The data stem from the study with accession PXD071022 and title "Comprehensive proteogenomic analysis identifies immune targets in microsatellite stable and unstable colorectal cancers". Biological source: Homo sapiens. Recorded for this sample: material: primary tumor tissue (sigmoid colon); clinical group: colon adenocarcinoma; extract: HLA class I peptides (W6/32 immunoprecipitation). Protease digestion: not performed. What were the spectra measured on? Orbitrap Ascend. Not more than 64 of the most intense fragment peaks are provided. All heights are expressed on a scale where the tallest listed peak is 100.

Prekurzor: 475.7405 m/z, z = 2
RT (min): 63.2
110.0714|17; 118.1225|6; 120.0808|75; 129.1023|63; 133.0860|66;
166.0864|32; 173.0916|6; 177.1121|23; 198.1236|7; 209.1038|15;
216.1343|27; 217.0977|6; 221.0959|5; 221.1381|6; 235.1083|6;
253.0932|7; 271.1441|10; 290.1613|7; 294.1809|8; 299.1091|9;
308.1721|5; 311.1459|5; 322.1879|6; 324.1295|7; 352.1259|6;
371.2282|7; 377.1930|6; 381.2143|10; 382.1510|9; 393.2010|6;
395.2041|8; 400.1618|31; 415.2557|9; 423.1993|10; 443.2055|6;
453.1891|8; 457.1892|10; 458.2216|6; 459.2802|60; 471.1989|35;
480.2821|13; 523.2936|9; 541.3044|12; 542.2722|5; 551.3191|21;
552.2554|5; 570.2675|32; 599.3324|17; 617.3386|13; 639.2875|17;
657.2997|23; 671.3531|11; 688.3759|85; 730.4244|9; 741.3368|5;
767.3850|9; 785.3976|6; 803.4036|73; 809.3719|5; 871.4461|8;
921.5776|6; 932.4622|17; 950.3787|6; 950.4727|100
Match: FDHAVSKF
Posterior probability: 99%
PTMs: none
Elemental formula: C45H63N11O12
Theoretical neutral mass: 949.4658 Da
Precursor mass error: +0.7 ppm
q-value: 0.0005
Protein match: Long-chain-fatty-acid--CoA ligase 4 (ACSL4, O60488)
Identified fragments: imm. H at 110.0714, imm. F at 120.0808, y1 at 166.0864, int(SK-H2O) at 198.1236, int(HA) at 209.1038, int(SK) at 216.1343, a2 at 235.1083, int(DH) at 253.0932, y2 at 294.1809, int(HAV) at 308.1721, int(DHA) at 324.1295, y3 at 381.2143, b3-H2O at 382.1510, b7 2+ at 393.2010, int(HAVS) at 395.2041, b3 at 400.1618, int(DHAV) at 423.1993, a4 at 443.2055, b4-H2O at 453.1891, b4 at 471.1989, y4 at 480.2821, a5 at 542.2722, y5 at 551.3191, b5-H2O at 552.2554, b5 at 570.2675, b6-H2O at 639.2875, b6 at 657.2997, y6-NH3 at 671.3531, y6 at 688.3759, b7-H2O at 767.3850, b7 at 785.3976, y7 at 803.4036, precursor at 950.4727